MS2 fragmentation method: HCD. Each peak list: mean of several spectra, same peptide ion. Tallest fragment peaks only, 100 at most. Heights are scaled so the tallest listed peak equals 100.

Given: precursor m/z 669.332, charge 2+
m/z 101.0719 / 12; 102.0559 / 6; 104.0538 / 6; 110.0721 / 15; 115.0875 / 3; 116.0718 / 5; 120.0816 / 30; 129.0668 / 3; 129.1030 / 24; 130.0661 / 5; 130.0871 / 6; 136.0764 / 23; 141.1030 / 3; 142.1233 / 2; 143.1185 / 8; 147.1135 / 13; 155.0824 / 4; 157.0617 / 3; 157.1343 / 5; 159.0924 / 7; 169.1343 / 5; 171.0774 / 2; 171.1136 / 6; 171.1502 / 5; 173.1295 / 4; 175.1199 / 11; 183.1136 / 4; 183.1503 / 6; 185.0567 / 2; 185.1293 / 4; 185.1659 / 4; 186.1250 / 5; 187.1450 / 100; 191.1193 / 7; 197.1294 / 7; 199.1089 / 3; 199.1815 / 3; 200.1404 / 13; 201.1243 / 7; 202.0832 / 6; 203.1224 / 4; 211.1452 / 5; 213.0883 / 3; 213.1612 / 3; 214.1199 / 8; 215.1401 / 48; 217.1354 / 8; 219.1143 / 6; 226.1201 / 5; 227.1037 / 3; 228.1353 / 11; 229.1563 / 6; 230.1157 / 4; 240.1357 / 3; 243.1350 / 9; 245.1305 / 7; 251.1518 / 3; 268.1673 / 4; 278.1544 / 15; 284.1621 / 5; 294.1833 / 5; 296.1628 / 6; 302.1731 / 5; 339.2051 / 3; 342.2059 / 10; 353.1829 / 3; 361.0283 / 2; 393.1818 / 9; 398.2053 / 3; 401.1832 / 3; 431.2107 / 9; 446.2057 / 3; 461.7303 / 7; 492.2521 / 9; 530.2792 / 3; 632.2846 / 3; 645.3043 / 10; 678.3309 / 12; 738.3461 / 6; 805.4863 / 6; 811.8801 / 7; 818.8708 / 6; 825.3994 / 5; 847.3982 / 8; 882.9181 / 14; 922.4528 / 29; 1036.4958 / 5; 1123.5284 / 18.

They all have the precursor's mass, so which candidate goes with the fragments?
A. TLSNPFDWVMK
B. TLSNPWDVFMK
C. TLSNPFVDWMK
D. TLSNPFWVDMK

It is D, TLSNPFWVDMK.

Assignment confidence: 99%
Peak annotations: y1 = 147.1135; y2 = 278.1544; y3 = 393.1818; y4 = 492.2521; y5 = 678.3309; y6 = 825.3994; y7 = 922.4528; y7²⁺ = 461.7303; y8 = 1036.4958; y9 = 1123.5284; b2 = 215.1401; b3 = 302.1731; y1-H2O = 129.1030; y1-NH3 = 130.0871; b2-H2O = 197.1294; b3-H2O = 284.1621; b4-H2O = 398.2053; a2 = 187.1450; int LS-CO = 173.1295; int LS-H2O = 183.1136; int LS = 201.1243; int SN = 202.0832; int PF-CO = 217.1354; int PF = 245.1305; int WVD = 401.1832; int PFW = 431.2107; int SNPF = 446.2057; int PFWV = 530.2792; int PFWVD = 645.3043; M immonium = 104.0538; F immonium = 120.0816; W immonium = 159.0924